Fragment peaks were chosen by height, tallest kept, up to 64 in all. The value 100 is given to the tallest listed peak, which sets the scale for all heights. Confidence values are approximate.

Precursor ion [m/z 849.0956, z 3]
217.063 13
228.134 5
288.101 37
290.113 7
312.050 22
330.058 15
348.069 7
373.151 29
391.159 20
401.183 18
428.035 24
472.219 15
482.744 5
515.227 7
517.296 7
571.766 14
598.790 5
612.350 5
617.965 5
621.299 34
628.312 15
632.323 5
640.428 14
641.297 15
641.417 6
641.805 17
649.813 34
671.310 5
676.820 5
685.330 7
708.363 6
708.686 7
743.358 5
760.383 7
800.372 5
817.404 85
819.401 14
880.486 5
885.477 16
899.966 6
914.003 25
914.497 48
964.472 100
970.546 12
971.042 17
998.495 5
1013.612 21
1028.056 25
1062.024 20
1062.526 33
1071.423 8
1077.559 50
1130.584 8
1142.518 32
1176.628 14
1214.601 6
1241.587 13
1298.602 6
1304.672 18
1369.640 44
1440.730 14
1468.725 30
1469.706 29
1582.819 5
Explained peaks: 517.296 is y4+; 632.323 is y5+ +D; 760.383 is y6+ +Q; 817.404 is y7+ +G; 964.472 is y8+ +F; 482.744 is y8++; 1077.559 is y9+ +I; 1176.628 is y10+ +V; 1304.672 is y12+ +GA; 217.063 is b2+ +[Formyl]-GM; 288.101 is b3+ +A; 401.183 is b4+ +L; 515.227 is b5+ +N; 628.312 is b6+ +L; 1142.518 is b10+; 571.766 is b10++; 1241.587 is b11+ +V; 621.299 is b11++; 1298.602 is b12+ +G; 649.813 is b12++; 1369.640 is b13+ +A; 685.330 is b13++; 1468.725 is b14+ +V; 743.358 is y6-NH3+; 800.372 is y7-NH3+; 641.297 is b12-NH3++; 676.820 is b13-NH3++; 1440.730 is a14+; 228.134 is int(LN); 641.805 is b12-NH3++ 13C
What it could be:
1. [Formyl]-GMALNLERDNVGAVIFGQDQEIK (prob. 85%)
Mods: formylation on the N-terminus
Elemental formula: C109H177N31O37S
Calculated mass: 2544.2642 Da
Matched intensity: 57%
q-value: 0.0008
Protein's organism: Caulobacter vibrioides

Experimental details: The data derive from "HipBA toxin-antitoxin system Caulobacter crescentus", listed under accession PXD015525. Organism: Caulobacter vibrioides NA1000. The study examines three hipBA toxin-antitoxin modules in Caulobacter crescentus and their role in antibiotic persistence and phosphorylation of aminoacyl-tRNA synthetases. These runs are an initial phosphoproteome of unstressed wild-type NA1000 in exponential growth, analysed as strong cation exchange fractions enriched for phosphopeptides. Conditions of this sample: strain: NA1000; material: cells; genotype: wild type; time: exponential phase; medium: PYE; extract: SCX fraction, IMAC phosphopeptide enrichment. Digestion enzyme: trypsin. Precursors were fragmented using HCD; instrument: Q Exactive.